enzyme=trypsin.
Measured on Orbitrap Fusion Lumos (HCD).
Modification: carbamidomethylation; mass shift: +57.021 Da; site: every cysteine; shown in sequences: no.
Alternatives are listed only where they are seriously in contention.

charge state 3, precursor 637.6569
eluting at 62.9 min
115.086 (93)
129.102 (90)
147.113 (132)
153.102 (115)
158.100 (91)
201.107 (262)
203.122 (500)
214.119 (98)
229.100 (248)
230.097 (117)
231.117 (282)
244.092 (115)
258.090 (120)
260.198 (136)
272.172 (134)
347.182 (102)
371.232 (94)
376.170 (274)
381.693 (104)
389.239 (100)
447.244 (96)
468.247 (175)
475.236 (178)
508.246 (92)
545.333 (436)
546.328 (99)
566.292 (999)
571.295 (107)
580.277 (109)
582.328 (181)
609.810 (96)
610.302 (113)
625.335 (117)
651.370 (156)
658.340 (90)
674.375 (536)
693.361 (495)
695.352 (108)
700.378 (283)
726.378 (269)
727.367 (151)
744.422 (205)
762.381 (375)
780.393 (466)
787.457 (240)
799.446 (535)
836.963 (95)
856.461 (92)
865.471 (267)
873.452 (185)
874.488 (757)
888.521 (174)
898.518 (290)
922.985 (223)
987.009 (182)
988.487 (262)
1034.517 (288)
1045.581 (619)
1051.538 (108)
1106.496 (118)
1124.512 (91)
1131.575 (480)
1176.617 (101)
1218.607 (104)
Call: LPEAGPQSPCSLEGVEIK, probability 99%
Modified residues: only the fixed ones; Theoretical neutral mass: 1909.9455 Da; Matched intensity: 46%; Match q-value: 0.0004; Measured neutral mass: 1909.949 Da; Peptide ends: one end was not made by the enzyme; Stretches of unproven order: L1-G5, P6-Q7, G14-V15
Peak identities: 129.102 y1-H2O | 147.113 y1 | 230.097 int PC-CO | 258.090 int PC | 260.198 y2 | 371.232 y3-H2O | 389.239 y3 | 468.247 b5 | 545.333 y5 | 566.292 y10^2 | 580.277 int PEAGPQ | 609.810 y11^2 | 674.375 y6 | 693.361 b7 | 762.381 b8-H2O | 780.393 b8 | 787.457 y7 | 874.488 y8 | 1034.517 y9 | 1106.496 b11-H2O | 1124.512 b11 | 1131.575 y10 | 1218.607 y11